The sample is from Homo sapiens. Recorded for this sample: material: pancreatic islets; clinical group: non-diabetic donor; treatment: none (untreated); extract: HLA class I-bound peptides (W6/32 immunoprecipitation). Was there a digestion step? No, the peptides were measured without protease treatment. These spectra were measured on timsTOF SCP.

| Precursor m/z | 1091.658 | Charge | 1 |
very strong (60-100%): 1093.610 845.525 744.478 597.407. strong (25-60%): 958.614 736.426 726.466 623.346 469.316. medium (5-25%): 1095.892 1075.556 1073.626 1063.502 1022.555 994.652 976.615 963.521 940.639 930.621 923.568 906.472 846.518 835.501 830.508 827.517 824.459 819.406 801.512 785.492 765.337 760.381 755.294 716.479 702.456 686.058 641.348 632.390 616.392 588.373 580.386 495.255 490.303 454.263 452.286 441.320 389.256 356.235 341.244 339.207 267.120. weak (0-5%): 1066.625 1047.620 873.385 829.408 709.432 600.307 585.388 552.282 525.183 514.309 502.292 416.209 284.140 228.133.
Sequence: KQVLKFTLD
P(correct): 0.99
Mods: none
Monoisotopic mass: 1090.6386 Da
Explained intensity: 61%
Bond coverage: 7 of 8
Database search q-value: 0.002
Protein match: Large ribosomal subunit protein eL22 (RPL22, P35268)
Protein positions: 16-24
Neutral mass: 1090.651 Da
Residues the ladder does not order: K1-Q2
Fragment assignments:
* 495.255 = y4
* 623.346 = y5
* 736.426 = y6
* 835.501 = y7
* 356.235 = b3
* 469.316 = b4
* 597.407 = b5
* 744.478 = b6
* 845.525 = b7
* 958.614 = b8
* 452.286 = b4-NH3
* 580.386 = b5-NH3
* 726.466 = b6-H2O
* 827.517 = b7-H2O
* 441.320 = a4
* 716.479 = a6
* 930.621 = a8
* 1073.626 = precursor-H2O
* 228.133 = int. QV
* 389.256 = int. LKF
* 490.303 = int. LKFT
* 846.518 = b7+i